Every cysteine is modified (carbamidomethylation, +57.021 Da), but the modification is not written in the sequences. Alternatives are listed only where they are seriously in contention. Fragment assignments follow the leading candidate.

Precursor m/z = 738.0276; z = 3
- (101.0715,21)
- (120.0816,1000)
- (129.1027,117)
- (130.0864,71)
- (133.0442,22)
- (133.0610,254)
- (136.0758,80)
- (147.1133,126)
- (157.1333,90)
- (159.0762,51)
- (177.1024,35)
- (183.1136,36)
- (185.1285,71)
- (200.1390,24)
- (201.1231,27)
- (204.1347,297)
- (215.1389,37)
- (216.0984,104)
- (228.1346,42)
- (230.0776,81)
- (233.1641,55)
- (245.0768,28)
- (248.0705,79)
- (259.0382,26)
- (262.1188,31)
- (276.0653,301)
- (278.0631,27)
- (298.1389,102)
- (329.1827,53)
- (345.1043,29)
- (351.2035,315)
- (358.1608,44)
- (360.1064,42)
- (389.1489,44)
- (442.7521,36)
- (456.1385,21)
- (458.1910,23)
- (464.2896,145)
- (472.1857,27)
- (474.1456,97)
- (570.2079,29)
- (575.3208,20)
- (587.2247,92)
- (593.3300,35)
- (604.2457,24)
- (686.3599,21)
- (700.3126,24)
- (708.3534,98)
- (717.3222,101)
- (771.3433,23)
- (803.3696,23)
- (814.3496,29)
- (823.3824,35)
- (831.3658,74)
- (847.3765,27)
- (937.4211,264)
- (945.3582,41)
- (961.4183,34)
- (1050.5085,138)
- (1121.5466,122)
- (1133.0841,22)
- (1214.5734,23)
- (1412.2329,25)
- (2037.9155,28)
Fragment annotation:
147.1133	y1
204.1347	y2
351.2035	y3
464.2896	y4
593.3300	y5
708.3534	y6
823.3824	y7
937.4211	y8
1050.5085	y9
1121.5466	y10
276.0653	b2
389.1489	b3
604.2457	b5
717.3222	b6
831.3658	b8
129.1027	y1-H2O
130.0864	y1-NH3
575.3208	y5-H2O
472.1857	b4-H2O
814.3496	b8-NH3
961.4183	b9-NH3
248.0705	a2
803.3696	a8
157.1333	int LA-CO
185.1285	int LA
200.1390	int NI-CO
215.1389	int IT
216.0984	int TN
228.1346	int NI
230.0776	int ND
245.0768	int DE
262.1188	int GGF
329.1827	int ITN
345.1043	int NDD
358.1608	int DEL
360.1064	int DDE
458.1910	int LNDD
474.1456	int NDDE
120.0816	immonium F
133.0442	immonium C(cam)
Match: DCITNIGGFLALNDDELFGK (confidence 0.99)
Elemental formula: C97H150N24O33S | Error: +4.1 ppm | Intensity explained: 79% | Bond coverage: 15 of 19 | From protein: Tyrosine phenol-lyase (tpl, A0A0B7GY79) | Location: 264-283 | Observed mass: 2211.061 Da

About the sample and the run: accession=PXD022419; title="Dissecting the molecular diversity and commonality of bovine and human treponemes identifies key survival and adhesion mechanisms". Sample details: material: cell pellet. The protein sample was treated with trypsin for digestion. Acquisition was done on Q Exactive.